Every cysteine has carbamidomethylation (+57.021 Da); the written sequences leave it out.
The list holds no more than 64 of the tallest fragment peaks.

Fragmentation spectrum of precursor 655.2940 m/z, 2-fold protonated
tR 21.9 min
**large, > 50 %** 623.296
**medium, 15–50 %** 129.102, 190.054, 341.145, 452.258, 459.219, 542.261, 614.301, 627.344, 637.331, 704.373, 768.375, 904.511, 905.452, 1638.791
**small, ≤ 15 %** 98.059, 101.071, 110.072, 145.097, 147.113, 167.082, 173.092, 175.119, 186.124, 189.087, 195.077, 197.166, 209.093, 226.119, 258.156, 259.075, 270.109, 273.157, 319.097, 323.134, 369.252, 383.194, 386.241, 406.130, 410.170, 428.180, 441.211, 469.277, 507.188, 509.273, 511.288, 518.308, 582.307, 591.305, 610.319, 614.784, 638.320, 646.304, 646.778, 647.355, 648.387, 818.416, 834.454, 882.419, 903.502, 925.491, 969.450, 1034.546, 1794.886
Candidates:
1. KN[Ammonia-loss]DSNGEFIM[Oxidation]R (0.40)
2. other (0.60)
Peak identities: 623.296 [precursor-CH4SO++]; 704.373 [y6-CH4SO]; 905.452 [y8-CH4SO]; 341.145 [b3]; 768.375 [y6]; 175.119 [y1]; 818.416 [y7-CH4SO]; 582.307 [y4]; 518.308 [y4-CH4SO]; 969.450 [y8]; 226.119 [b2]; 323.134 [b3-H2O]; 209.093 [b2-NH3]; 882.419 [y7]; 428.180 [b4]; 647.355 [y5-CH4SO]; 258.156 [y2-CH4SO]; 410.170 [b4-H2O]; 646.778 [precursor-NH3++]

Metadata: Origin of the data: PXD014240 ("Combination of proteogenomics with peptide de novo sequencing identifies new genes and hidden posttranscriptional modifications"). The specimen is from Sordaria macrospora. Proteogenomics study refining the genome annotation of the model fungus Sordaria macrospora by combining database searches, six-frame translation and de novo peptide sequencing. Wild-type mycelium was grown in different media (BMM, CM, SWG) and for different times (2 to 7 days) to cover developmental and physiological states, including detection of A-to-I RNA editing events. The proteins were cleaved with trypsin.